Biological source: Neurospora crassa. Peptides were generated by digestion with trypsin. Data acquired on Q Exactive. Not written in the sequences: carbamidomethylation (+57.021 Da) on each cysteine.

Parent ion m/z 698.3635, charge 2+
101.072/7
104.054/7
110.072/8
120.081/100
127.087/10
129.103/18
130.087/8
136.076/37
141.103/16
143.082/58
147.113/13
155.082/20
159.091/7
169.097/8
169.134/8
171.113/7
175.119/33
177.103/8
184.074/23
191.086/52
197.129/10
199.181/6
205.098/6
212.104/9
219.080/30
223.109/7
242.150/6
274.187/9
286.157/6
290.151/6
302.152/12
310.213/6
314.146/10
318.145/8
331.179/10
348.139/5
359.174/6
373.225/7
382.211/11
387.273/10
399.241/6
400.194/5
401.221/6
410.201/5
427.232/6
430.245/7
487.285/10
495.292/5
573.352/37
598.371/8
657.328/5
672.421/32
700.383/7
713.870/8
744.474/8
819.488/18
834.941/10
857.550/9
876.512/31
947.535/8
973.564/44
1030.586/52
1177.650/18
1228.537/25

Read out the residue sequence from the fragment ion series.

Precursor m/z 698.3635, charge 2+, neutral mass 1394.712 Da.

y ladder, read from the C-terminal end, beginning with water plus a proton (19.018):
y1 175.119: +156.101 = R
y2 274.187: +99.068 = V
y3 387.273: +113.086 = L/I
y4 573.352: +186.079 = W
y5 672.421: +99.069 = V
y6 819.488: +147.067 = F
y7 876.512: +57.024 = G
y8 973.564: +97.052 = P
y9 1030.586: +57.022 = G
y10 1177.650: +147.064 = F
Step from the last y ion to MH+: 218.07 = maybe A + M(+15.99), or M + S; order not shown

These singly charged ions give only part of the sequence: [gap 218.07]FGPGFVWLVR. L stands for leucine or isoleucine, which have the same mass.

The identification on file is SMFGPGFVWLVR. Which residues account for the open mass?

218.07: SM, 218.073 by calculation
The peptide's calculated mass is 1394.717 Da.

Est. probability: 99%
Annotated peaks:
- imm. M, 104.054
- imm. F, 120.081
- int. GP-CO, 127.087
- int. GP, 155.082
- imm. W, 159.091
- y1+, 175.119
- int. FG-CO, 177.103
- a2+, 191.086
- int. FG, 205.098
- int. GPG, 212.104
- b2+, 219.080
- y2+, 274.187
- int. VW, 286.157
- int. FGP, 302.152
- b3-H2O+, 348.139
- int. FGPG, 359.174
- y3+, 387.273
- int. VWL, 399.241
- int. PGFV, 401.221
- y7-NH3++, 430.245
- y8++, 487.285
- y4+, 573.352
- y5+, 672.421
- int. PGFVWL, 700.383
- y6+, 819.488
- y7+, 876.512
- y8+, 973.564
- y9+, 1030.586
- y10+, 1177.650